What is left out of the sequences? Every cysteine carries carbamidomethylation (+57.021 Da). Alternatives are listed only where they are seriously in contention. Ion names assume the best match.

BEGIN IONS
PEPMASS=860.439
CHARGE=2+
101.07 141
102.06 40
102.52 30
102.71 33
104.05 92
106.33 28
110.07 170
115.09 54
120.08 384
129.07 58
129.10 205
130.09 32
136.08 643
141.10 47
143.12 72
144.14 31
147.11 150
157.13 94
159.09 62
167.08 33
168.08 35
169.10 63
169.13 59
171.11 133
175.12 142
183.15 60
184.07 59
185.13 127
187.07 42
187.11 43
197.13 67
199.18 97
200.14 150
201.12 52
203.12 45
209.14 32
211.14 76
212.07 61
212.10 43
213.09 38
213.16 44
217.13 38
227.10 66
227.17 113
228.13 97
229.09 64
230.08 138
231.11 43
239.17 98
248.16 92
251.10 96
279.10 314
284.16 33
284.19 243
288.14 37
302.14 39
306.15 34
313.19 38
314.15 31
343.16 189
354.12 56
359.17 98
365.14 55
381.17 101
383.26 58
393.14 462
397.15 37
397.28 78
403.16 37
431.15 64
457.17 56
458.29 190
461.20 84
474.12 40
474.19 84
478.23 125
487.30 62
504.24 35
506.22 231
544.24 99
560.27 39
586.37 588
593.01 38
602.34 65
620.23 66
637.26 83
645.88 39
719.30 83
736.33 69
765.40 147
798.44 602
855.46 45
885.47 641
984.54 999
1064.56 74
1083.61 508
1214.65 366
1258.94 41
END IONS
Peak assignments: y1 +R = 175.12 | y5 = 487.30 | y6 +V = 586.37 | y8 +PD = 798.44 | y9 +S = 885.47 | y10 +V = 984.54 | y11 +V = 1083.61 | y12 +M = 1214.65 | b2 +YD = 279.10 | b3 +N = 393.14 | b4 +L = 506.22 | b5 +M = 637.26 | b6 +V = 736.33 | a2 = 251.10 | a3 = 365.14 | a4 = 478.23 | VS-H2O internal = 169.10 | VS internal = 187.11 | NL-CO internal = 200.14 | MV-CO internal = 203.12 | PD internal = 213.09 | NL internal = 228.13 | DN internal = 230.08 | MV internal = 231.11 | VGGV internal = 313.19 | DNL internal = 343.16 | NLM internal = 359.17 | M immonium = 104.05 | Y immonium = 136.08
Peptide call: YDNLMVVSPDVGGVVR (prob. 99%)
Chemical formula: C75H122N20O24S
Bond coverage: 10 of 15
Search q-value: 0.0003

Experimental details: The digesting enzyme was trypsin. MS instrument: Q Exactive. The peak lists were processed by MaxQuant, which moves fragments of known charge to their 1+ m/z.